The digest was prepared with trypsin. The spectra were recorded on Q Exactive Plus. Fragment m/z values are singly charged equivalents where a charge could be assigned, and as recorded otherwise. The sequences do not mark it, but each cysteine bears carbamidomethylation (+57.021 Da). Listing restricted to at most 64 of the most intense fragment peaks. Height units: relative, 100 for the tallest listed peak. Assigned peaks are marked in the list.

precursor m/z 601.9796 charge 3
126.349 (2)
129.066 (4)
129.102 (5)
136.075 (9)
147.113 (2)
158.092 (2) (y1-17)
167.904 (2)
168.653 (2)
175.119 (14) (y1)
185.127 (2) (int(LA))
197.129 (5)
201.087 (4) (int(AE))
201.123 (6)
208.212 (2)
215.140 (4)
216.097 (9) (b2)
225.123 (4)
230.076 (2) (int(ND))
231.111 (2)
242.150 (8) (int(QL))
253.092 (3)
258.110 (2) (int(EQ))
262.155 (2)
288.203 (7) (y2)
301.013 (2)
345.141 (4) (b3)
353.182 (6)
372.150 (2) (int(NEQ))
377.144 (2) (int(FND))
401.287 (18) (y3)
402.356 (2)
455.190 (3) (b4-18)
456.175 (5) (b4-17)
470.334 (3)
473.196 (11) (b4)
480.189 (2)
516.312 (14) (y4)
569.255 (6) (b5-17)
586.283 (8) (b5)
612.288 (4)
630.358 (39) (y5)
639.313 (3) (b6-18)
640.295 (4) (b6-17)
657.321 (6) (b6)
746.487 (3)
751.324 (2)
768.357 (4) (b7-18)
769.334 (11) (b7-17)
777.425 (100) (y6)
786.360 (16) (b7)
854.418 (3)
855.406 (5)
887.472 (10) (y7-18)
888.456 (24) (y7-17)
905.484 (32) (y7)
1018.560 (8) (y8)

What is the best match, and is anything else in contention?
TNEQLAELQFNDLLR (confident, 99%)

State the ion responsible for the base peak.
m/z 777.425, ion y6, the last 6 residues (FNDLLR), charge 1+.

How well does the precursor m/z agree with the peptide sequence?
The m/z should be 601.9794 in theory, so the error is +0.4 ppm.

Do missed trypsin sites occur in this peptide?
No, none.